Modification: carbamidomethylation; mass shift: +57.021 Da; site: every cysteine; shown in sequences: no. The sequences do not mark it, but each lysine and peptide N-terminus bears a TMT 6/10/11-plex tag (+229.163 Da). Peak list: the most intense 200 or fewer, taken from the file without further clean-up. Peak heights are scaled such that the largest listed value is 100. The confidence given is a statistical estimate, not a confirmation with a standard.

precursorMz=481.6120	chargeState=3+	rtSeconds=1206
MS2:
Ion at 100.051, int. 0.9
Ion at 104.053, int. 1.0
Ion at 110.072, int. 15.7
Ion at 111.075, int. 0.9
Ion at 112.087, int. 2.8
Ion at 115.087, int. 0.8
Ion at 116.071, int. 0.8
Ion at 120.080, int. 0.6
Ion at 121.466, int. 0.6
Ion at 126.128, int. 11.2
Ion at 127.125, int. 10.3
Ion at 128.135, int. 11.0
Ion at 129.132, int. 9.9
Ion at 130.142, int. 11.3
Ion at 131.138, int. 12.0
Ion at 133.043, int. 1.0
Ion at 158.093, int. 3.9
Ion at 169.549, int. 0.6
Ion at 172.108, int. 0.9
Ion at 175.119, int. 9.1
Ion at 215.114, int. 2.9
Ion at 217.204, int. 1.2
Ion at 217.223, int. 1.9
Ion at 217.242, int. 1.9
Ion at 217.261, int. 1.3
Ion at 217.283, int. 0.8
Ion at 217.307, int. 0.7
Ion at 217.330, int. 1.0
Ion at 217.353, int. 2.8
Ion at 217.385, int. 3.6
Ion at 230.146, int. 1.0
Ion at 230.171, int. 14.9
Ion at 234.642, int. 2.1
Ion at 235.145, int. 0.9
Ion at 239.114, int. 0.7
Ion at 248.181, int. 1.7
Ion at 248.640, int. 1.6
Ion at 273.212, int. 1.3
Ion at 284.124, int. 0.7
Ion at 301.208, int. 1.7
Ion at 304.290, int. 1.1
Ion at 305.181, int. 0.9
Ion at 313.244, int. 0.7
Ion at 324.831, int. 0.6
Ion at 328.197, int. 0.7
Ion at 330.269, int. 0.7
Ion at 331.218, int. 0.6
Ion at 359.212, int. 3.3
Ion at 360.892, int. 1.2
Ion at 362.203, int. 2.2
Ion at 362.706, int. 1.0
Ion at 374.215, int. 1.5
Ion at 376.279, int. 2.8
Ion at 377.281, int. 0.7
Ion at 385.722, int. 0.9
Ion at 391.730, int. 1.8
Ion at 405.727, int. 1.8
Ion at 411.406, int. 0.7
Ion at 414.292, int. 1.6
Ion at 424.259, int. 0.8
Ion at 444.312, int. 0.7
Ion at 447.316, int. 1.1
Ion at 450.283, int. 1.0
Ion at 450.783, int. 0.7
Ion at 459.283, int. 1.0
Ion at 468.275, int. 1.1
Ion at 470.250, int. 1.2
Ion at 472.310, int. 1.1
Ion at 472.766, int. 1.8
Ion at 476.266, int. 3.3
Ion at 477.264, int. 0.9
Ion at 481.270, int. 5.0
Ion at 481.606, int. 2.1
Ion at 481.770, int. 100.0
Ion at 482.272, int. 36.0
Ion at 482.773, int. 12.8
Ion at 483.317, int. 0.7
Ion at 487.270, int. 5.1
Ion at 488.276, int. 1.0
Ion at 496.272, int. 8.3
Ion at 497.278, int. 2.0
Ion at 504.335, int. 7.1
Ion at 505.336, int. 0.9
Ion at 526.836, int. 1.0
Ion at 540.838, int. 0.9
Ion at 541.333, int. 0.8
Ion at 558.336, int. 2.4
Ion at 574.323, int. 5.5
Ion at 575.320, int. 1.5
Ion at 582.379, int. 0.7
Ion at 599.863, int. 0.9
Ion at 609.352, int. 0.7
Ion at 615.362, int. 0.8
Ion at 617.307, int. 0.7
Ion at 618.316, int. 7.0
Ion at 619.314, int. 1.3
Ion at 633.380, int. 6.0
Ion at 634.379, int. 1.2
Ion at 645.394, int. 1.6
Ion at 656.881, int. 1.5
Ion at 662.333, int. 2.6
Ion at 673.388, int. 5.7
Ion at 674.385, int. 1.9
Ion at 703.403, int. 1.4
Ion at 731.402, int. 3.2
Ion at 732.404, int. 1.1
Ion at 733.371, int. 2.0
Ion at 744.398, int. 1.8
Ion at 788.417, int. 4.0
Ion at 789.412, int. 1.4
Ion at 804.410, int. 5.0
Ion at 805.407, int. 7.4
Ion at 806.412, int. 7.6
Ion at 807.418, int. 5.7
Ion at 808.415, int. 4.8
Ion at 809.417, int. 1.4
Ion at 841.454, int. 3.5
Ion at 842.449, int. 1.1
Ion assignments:
110.072: imm. H
230.171: cleaved tag
131.138: tag reporter
130.142: tag reporter
126.128: tag reporter
128.135: tag reporter
127.125: tag reporter
129.132: tag reporter
504.335: y_3
633.380: y_4
673.388: b_4
574.323: b_3
376.279: y_1
405.727: b_5(2+)
301.208: b_1
414.292: b_2
645.394: a_4
273.212: a_1
470.250: b_6(2+)
634.379: y_4+i
447.316: y_2
133.043: imm. C(cam)
111.075: imm. H+i
385.722: y_5(2+)
505.336: y_3+i
615.362: y_4-18
377.281: y_1+i
What it could be: {"AICVHEGAK": "almost certain"}
Molecular formula: C57[13C]8H109N15[15N]2O17S
Bonds covered: 8 of 8
Protein: Aspartate--tRNA ligase, mitochondrial (Dars2, Q3KRD0)
Residues whose order the peaks leave open: none
Probable co-eluting peptide: EHINKPADAIQAR [z=4] - y_1 175.119, y_3 374.215, b_2 496.272, y_5 558.336, b_3 609.352, y_7 744.398, y_8 841.454

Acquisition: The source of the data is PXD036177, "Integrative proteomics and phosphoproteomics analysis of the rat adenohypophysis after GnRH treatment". The biological material was derived from Rattus norvegicus. Conditions of this sample: material: adenohypophysis; multiplexed conditions: negative control and GnRH (gonadorelin) treated. For digestion, trypsin was used. The fragmentation method was HCD, and the measurements were made on Q Exactive HF.